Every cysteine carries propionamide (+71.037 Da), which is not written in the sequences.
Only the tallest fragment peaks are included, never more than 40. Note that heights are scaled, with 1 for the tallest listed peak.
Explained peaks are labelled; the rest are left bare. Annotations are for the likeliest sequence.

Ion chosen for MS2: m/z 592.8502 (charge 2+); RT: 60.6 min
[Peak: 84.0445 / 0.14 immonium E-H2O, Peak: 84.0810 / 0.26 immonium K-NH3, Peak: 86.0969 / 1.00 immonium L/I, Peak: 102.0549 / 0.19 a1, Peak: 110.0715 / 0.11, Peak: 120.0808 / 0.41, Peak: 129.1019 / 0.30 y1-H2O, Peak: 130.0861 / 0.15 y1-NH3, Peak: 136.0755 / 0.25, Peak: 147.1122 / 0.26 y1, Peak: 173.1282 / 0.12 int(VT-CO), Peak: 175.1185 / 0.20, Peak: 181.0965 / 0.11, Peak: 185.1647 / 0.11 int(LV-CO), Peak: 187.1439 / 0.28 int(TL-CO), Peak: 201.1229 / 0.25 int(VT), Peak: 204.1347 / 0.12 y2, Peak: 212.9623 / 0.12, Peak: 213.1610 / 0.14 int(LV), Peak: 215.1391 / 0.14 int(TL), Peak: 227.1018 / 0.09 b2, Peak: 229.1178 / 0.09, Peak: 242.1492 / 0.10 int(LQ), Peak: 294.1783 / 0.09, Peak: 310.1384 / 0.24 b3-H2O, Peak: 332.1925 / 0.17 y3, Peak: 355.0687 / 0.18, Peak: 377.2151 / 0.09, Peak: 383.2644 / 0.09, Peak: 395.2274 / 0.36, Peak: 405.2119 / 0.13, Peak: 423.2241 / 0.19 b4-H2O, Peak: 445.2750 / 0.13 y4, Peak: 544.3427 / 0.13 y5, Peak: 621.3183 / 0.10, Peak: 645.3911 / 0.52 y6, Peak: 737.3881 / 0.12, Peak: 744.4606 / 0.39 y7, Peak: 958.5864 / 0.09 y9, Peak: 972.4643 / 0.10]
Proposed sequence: EPTLVTVLQGK (firm)
Mods: none
Monoisotopic mass: 1183.6812 Da
Cleavages seen: 8 of 10
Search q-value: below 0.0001
Protein match: HECT-type E3 ubiquitin transferase (HERC1, F1MNS0)

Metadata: Sample source (organism): Bos taurus. Enzyme used for proteolysis: trypsin. Which instrument? Q Exactive HF.